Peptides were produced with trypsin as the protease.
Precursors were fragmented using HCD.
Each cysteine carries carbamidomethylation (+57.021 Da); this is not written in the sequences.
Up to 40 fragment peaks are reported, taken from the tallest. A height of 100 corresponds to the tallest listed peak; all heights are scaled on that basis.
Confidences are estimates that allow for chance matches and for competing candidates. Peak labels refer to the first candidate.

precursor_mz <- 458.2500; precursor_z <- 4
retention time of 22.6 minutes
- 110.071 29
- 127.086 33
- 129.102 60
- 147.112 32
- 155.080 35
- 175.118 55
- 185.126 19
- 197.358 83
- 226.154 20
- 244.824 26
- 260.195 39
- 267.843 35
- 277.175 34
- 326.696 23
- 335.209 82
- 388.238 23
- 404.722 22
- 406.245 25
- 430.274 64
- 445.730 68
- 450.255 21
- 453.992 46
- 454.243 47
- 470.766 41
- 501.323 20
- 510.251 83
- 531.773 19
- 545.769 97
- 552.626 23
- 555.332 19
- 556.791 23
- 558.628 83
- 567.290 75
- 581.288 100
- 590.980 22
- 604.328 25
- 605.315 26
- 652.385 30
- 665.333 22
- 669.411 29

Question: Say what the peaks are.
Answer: y1 = 175.118 | y3 = 388.238 | y4 = 501.323 | y6 = 669.411 | y6++ = 335.209 | y8++ = 406.245 | y9++ = 470.766 | y11++ = 556.791 | y12++ = 605.315 | y17+++ = 558.628 | b9++ = 445.730 | b10++ = 510.251 | b11++ = 545.769 | b12++ = 581.288 | b14++ = 665.333 | b17+++ = 552.626 | y5-NH3 = 555.332 | y6-NH3 = 652.385 | y6-NH3++ = 326.696 | b4-NH3 = 450.255 | b6-NH3 = 604.328 | precursor-NH3++++ = 453.992 | int. GP-CO = 127.086 | int. GP = 155.080 | int. AL = 185.126 | precursor-NH3++++ isotope = 454.243

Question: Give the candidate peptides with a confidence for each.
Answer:
- RGPRPGPGDEAAPALGRR (99%)

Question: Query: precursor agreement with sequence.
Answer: Taking 458.2515 as the calculated m/z, the error equals -3.3 ppm.

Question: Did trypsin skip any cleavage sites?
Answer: It contains 2, located after R1 and R17.

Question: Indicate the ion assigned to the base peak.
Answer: m/z 581.288, ion b12++, the first 12 residues (RGPRPGPGDEAA), charge 2+.

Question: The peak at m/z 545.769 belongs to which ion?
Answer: m/z 545.769 represents b11++, namely the first 11 residues (RGPRPGPGDEA), charge 2+.